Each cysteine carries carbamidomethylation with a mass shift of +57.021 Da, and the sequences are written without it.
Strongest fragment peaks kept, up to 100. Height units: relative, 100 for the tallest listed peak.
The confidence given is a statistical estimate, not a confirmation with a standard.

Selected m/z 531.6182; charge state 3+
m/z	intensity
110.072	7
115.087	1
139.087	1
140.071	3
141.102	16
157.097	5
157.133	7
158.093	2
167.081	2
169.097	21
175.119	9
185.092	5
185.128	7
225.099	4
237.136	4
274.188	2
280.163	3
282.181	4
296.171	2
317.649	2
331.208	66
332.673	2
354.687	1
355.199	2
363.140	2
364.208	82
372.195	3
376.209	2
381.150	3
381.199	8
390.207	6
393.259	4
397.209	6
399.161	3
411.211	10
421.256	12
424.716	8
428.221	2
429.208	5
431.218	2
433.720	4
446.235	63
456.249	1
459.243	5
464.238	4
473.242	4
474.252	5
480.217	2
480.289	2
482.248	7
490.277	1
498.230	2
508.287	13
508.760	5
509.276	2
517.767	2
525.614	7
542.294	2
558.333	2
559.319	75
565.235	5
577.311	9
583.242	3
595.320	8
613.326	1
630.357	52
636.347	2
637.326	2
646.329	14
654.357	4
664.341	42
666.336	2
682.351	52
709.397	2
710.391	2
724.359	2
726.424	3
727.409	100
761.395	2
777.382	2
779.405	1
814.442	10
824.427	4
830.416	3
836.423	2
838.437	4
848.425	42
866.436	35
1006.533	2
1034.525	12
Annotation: 175.119 -> y(1), 274.188 -> y(2), 331.208 -> y(3), 446.235 -> y(4), 559.319 -> y(5), 280.163 -> y(5)²⁺, 630.357 -> y(6), 727.409 -> y(7), 364.208 -> y(7)²⁺, 814.442 -> y(8), 456.249 -> y(9)²⁺, 185.128 -> b(2), 421.256 -> b(4), 508.287 -> b(5), 595.320 -> b(6), 682.351 -> b(7), 779.405 -> b(8), 390.207 -> b(8)²⁺, 866.436 -> b(9), 433.720 -> b(9)²⁺, 482.248 -> b(10)²⁺, 1034.525 -> b(11), 517.767 -> b(11)²⁺, 158.093 -> y(1)-NH3, 428.221 -> y(4)-H2O, 429.208 -> y(4)-NH3, 542.294 -> y(5)-NH3, 613.326 -> y(6)-NH3, 490.277 -> b(5)-H2O, 577.311 -> b(6)-H2O, 664.341 -> b(7)-H2O, 332.673 -> b(7)-H2O²⁺, 381.199 -> b(8)-H2O²⁺, 848.425 -> b(9)-H2O, 424.716 -> b(9)-H2O²⁺, 473.242 -> b(10)-H2O²⁺, 508.760 -> b(11)-H2O²⁺, 157.133 -> a(2), 393.259 -> a(4), 480.289 -> a(5), 654.357 -> a(7), 838.437 -> a(9), 1006.533 -> a(11), 525.614 -> precursor-H2O³⁺, 141.102 -> int PA-CO, 157.097 -> int GV, 167.081 -> int SP-H2O, 169.097 -> int PA, 185.092 -> int SP, 225.099 -> int HS, 237.136 -> int VH, 282.181 -> int PAL, 397.209 -> int PALN[Deamidated], 399.161 -> int HSSS, 110.072 -> imm. H
Candidates:
1. ALVHSSSPSPALN[Deamidated]GVR 0.99
Modified residues: deamidation on N13
Monoisotopic mass: 1591.8318 Da
Intensity explained: 89%
Protein: Suppressor of cytokine signaling 6 (SOCS6, O14544)
Protein positions: 157-172
Observed mass: 1591.833 Da
Stretches of unproven order: A1-L2, V3-H4

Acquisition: This one is from Homo sapiens. Peptides were generated by digestion with trypsin. These are HCD spectra.